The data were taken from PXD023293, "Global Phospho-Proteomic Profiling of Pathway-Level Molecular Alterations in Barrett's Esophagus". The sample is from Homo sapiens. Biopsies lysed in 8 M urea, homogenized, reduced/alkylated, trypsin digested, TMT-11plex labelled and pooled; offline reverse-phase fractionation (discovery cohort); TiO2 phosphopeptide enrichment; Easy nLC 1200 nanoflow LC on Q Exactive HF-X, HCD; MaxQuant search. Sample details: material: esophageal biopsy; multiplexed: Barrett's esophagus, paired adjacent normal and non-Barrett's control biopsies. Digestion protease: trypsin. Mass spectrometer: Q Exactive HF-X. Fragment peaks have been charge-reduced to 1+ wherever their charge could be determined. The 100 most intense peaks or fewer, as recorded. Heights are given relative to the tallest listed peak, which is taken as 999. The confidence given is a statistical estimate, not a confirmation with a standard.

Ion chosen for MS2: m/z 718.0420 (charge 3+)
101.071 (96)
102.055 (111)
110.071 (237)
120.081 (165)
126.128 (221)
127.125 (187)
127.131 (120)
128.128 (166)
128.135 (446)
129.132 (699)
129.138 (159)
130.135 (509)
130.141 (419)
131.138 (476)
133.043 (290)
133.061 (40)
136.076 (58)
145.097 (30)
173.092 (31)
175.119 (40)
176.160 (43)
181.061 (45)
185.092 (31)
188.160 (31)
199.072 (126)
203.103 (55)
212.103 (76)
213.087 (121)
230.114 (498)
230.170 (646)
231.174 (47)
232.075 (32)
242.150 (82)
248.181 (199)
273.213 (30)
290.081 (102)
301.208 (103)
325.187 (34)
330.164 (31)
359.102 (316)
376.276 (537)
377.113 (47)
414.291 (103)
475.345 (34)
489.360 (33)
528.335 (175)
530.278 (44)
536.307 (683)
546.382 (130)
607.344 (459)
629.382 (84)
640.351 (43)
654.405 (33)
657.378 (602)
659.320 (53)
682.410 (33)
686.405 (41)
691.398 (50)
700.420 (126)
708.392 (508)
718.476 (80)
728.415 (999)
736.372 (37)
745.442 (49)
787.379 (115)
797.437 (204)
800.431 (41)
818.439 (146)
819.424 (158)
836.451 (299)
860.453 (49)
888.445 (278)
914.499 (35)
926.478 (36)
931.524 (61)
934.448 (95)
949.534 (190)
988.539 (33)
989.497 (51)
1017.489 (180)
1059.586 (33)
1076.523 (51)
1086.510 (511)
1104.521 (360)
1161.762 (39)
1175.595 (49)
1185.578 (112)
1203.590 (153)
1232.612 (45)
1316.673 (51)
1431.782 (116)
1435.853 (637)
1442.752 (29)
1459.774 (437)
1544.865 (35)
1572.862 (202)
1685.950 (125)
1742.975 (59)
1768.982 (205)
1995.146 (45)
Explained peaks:
* 376.276 = y1
* 536.307 = y2
* 607.344 = y3
* 708.392 = y4
* 836.451 = y5
* 949.534 = y6
* 301.208 = b1
* 414.291 = b2
* 528.335 = b3
* 657.378 = b4
* 728.415 = b5
* 888.445 = b6
* 1017.489 = b7
* 1104.521 = b8
* 1203.590 = b9
* 1316.673 = b10
* 818.439 = y5-H2O
* 819.424 = y5-NH3
* 931.524 = y6-H2O
* 640.351 = b4-NH3
* 1086.510 = b8-H2O
* 1185.578 = b9-H2O
* 273.213 = a1
* 629.382 = a4
* 700.420 = a5
* 860.453 = a6
* 989.497 = a7
* 1076.523 = a8
* 1175.595 = a9
* 145.097 = int. TA-CO
* 173.092 = int. TA
* 212.103 = int. QT-H2O
* 230.114 = int. QT
* 232.075 = int. AC[+57.0215]
* 242.150 = int. IQ
* 290.081 = int. C[+57.0215]E
* 359.102 = int. C[+57.0215]ES-H2O
* 377.113 = int. C[+57.0215]ES
* 101.071 = imm. Q
* 102.055 = imm. E
* 133.043 = imm. C(cam)
* 230.170 = whole tag
* 126.128 = reporter
* 127.125 = reporter
* 127.131 = reporter
* 128.128 = reporter
* 128.135 = reporter
* 129.132 = reporter
* 129.138 = reporter
* 130.135 = reporter
* 130.141 = reporter
* 131.138 = reporter
* 231.174 = whole tag M+1
Call: [+229.1629]-ALNEAC[+57.0215]ESVIQTAC[+57.0215]K[+229.1629] - confident
Elemental formula: C84[13C]8H156N22[15N]2O30S2 | Bond coverage: 14 of 14 | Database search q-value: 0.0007 | Protein's organism: Homo sapiens | Precursor neutral mass: 2151.104 Da